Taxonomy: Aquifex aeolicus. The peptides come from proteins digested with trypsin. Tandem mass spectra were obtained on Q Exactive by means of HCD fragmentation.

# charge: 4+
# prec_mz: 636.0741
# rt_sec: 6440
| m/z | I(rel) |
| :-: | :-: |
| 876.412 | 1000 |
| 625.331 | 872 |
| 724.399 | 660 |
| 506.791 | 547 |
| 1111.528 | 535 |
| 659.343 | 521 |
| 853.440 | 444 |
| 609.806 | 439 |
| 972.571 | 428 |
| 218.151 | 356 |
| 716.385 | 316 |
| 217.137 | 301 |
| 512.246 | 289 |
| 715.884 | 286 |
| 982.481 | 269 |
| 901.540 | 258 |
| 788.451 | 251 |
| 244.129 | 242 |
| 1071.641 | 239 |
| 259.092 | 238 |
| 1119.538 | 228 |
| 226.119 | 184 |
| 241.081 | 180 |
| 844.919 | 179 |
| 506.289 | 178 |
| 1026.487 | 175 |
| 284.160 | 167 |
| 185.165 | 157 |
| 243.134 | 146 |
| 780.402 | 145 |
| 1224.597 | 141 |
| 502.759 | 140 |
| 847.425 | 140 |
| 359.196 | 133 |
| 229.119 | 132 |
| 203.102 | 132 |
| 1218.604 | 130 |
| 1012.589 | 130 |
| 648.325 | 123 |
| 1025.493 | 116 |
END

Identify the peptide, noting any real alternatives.
ERPEIVEEELVVDKPMSVEDAK
ID confidence: secure

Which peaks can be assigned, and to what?
  876.412 y8
  625.331 b5
  724.399 b6
  1111.528 b9
  659.343 y12^2+
  853.440 b7
  609.806 y11^2+
  218.151 y2
  716.385 y13^2+ iso1
  512.246 b4
  715.884 y13^2+
  982.481 b8
  244.129 int DK
  259.092 int EE
  1119.538 y10
  241.081 int EE-H2O
  844.919 y15^2+
  243.134 int EI
  780.402 y14^2+
  1224.597 b10
  502.759 y9^2+
  229.119 int VE
  1218.604 y11
  648.325 y6

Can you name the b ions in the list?
b4, b5, b6, b7, b8, b9 and b10.

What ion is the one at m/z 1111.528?
m/z 1111.528 is due to b9, that is, the first 9 residues (ERPEIVEEE), charge 1+.